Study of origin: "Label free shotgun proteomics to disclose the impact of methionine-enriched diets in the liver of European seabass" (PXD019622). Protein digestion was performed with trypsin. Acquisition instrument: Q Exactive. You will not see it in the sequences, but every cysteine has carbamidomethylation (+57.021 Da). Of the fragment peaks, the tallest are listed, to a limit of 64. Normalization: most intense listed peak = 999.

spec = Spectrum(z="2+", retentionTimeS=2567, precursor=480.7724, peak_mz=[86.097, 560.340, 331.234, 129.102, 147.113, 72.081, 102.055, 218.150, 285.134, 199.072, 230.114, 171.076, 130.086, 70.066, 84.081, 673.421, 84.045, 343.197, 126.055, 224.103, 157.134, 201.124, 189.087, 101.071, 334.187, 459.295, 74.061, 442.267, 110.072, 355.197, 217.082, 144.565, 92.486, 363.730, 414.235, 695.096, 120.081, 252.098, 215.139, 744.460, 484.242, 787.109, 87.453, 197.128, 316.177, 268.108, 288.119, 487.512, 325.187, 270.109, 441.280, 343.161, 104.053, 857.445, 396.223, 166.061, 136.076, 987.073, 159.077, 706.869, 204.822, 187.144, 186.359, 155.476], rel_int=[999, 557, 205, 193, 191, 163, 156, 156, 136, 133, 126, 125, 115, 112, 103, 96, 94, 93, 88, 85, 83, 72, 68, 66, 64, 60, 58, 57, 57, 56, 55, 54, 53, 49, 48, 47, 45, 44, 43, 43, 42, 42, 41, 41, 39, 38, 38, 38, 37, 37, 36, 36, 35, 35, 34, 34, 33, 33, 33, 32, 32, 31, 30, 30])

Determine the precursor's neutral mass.
Mass (neutral) 959.530 Da, computed as (m/z − 1.00728) × 2.

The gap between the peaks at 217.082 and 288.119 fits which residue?
Gap 71.037: alanine (A), residue mass 71.037.

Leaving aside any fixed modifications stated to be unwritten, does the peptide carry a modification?
Modifications to report: none.

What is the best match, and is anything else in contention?
ESALTQLAK (99%)

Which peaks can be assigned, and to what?
74.061 (immonium T) | 84.045 (immonium E-H2O) | 84.081 (immonium K-NH3) | 86.097 (immonium L/I) | 101.071 (immonium Q) | 102.055 (a1) | 129.102 (y1-H2O) | 130.086 (y1-NH3) | 147.113 (y1) | 159.077 (internal-SA) | 187.144 (internal-LT-CO) | 189.087 (a2) | 197.128 (internal-LT-H2O) | 199.072 (b2-H2O) | 201.124 (y2-NH3) | 215.139 (internal-LT) | 217.082 (b2) | 218.150 (y2) | 230.114 (internal-TQ) | 270.109 (b3-H2O) | 288.119 (b3) | 325.187 (internal-LTQ-H2O) | 331.234 (y3) | 343.197 (internal-LTQ) | 363.730 (y7-H2O++) | 414.235 (internal-ALTQ) | 441.280 (y4-H2O) | 442.267 (y4-NH3) | 459.295 (y4) | 484.242 (b5-H2O) | 560.340 (y5) | 673.421 (y6) | 744.460 (y7)

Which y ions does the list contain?
y1, y2, y3, y4, y5, y6 and y7.